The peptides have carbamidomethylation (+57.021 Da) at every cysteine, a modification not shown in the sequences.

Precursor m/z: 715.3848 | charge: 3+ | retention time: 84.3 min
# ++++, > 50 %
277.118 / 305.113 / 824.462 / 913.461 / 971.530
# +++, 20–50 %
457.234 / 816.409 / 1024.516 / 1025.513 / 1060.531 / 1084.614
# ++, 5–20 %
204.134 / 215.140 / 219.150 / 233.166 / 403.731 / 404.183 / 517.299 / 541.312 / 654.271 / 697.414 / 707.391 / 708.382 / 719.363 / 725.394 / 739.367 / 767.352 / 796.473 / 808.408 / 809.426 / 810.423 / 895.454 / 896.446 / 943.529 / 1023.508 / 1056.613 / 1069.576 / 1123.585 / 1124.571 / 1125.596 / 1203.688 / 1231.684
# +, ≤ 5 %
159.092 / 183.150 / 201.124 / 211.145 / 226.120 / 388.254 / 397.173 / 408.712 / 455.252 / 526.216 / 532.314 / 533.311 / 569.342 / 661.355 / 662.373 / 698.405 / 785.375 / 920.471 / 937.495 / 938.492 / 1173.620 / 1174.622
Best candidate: (+42.01)-RTVAAPSVFIFPPSDEQLK
Est. probability: 0.99
Monoisotopic mass: 2143.1314 Da; Error: +0.6 ppm; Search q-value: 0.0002; Protein match: Immunoglobulin kappa constant (IGKC, P01834); Residues: 1-19
Explained peaks:
388.254,y3
517.299,y4
719.363,y6
816.409,y7
408.712,y7^2
913.461,y8
457.234,y8^2
1060.531,y9
1173.620,y10
541.312,b5
725.394,b7
824.462,b8
971.530,b9
1084.614,b10
1231.684,b11
895.454,y8-H2O
707.391,b7-H2O
403.731,b8-H2O^2
1056.613,a10
1203.688,a11
201.124,internal-TV
397.173,internal-PPSD
526.216,internal-PPSDE
654.271,internal-PPSDEQ
1174.622,y10+i

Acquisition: The sample derives from Homo sapiens. Human fingertip amputations were treated with a silicone finger cap with a reservoir from which wound fluid was collected at regular intervals during regeneration. Wound fluid proteomes were profiled by gel-based LC-MS/MS to characterize four clinically defined regeneration phases (coagulation, hypergranulation, proliferation, epithelialization). Each wound fluid sample was separated on a gel and cut into several regions that were measured separately. Sample details: material: wound fluid; clinical group: fingertip amputation wound; treatment: silicone finger cap. Proteolysis was carried out with trypsin. Instrument of acquisition: Q Exactive HF.